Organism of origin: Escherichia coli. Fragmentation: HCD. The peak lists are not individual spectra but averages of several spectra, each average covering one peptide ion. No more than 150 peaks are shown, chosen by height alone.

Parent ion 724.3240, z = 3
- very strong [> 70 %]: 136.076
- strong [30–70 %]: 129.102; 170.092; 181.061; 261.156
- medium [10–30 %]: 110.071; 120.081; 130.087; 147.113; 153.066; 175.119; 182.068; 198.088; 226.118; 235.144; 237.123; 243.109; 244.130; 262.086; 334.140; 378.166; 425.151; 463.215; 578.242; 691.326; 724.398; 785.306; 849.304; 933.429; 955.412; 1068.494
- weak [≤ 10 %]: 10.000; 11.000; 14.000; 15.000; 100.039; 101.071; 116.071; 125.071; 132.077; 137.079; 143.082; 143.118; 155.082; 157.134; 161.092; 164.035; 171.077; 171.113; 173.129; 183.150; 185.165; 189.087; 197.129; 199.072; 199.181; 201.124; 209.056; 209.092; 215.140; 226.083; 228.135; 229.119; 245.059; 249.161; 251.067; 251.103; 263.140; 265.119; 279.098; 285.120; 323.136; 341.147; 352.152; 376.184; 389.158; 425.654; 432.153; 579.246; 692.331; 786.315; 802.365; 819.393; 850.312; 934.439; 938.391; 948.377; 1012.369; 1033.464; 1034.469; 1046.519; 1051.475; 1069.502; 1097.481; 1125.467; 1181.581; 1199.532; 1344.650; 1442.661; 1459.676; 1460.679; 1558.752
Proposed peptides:
1) NM(ox)STYVDYIINQIDSDNK with a sodium ion in place of a proton (+21.982 Da) (unlocalised): very strong
From protein: Outer membrane porin F (ompF, P02931)
Organism: Escherichia coli
Interpreted peaks:
| m/z | ion |
|---|---|
| 136.076 | imm. Y |
| 129.102 | y1-18 |
| 261.156 | y2 |
| 262.086 | b2 |
| 578.242 | y5 |
| 147.113 | y1 |
| 849.304 | b7 |
| 463.215 | y4 |
| 785.306 | b7-64 |
| 130.087 | y1-17 |
| 691.326 | y6 |
| 198.088 | b2-64 |
| 334.140 | internal-STY-18 |
| 933.429 | y8 |
| 244.130 | y2-17 |
| 245.059 | b2-17 |
| 1459.676 | y12 |
| 1012.369 | b8 |
| 101.071 | imm. Q |
| 850.312 | b7+i |
| 376.184 | y3 |
| 819.393 | y7 |
| 1460.679 | y12+i |
| 137.079 | imm. Y+i |
| 948.377 | b8-64 |
| 786.315 | b7-64+i |
| 579.246 | y5+i |
| 802.365 | y7-17 |
| 692.331 | y6+i |
| 432.153 | b4-18 |
| 934.439 | y8+i |
| 1046.519 | y9 |
| 1558.752 | y13 |
| 352.152 | internal-STY |
| 285.120 | b3-64 |